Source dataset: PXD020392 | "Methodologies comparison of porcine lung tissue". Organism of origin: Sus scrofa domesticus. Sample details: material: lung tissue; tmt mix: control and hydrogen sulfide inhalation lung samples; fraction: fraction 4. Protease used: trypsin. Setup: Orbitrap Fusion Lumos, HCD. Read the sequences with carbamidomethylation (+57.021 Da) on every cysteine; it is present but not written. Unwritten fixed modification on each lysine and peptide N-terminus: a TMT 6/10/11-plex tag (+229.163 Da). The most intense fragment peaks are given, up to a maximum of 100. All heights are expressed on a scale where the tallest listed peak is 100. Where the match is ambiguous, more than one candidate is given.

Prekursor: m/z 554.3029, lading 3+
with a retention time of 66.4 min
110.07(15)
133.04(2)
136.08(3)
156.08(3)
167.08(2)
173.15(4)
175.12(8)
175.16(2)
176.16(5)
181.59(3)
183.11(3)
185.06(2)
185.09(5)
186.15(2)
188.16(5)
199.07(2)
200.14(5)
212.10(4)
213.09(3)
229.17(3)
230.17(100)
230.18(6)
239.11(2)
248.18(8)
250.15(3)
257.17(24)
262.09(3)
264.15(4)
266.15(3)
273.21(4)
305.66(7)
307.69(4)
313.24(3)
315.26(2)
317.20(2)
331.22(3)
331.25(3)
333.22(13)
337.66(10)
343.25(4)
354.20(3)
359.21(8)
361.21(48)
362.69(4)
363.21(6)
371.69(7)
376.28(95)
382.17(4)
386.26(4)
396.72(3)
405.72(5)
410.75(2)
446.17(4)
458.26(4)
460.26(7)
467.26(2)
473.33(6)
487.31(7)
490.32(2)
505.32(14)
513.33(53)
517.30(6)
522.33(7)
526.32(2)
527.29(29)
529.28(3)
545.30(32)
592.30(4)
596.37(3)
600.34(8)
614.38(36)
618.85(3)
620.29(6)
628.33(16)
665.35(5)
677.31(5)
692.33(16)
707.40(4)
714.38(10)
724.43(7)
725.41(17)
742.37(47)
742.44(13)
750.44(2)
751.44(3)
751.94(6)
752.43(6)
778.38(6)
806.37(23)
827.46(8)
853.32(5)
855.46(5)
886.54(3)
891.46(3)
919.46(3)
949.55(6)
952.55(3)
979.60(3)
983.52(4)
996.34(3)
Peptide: MPSM(+15.99)NIQTHK
Posterior probability: 99%
Runners-up: none
PTMs: oxidation on M4
Molecular formula: C65[13C]8H123N17[15N]2O20S2
Calculated mass: 1659.8842 Da
Mass error: +1.6 ppm
Intensity explained: 68%
Precursor neutral mass: 1659.887 Da
Residues whose order the peaks leave open: none
Ion assignments: 376.28 is y1, 513.33 is y2, 257.17 is y2^2, 614.38 is y3, 307.69 is y3^2, 742.44 is y4, 361.21 is b1, 458.26 is b2, 545.30 is b3, 692.33 is b4, 806.37 is b5, 919.46 is b6, 596.37 is y3-18, 724.43 is y4-18, 725.41 is y4-17, 363.21 is y4-17^2, 527.29 is b3-18, 628.33 is b4-64, 742.37 is b5-64, 855.46 is b6-64, 983.52 is b7-64, 333.22 is a1, 517.30 is a3, 778.38 is a5, 891.46 is a6, 167.08 is internal PS-18, 185.09 is internal PS, 239.11 is internal TH, 262.09 is internal M(+15.99)N, 446.17 is internal PSM(+15.99)N, 110.07 is imm(H), 230.17 is cleaved tag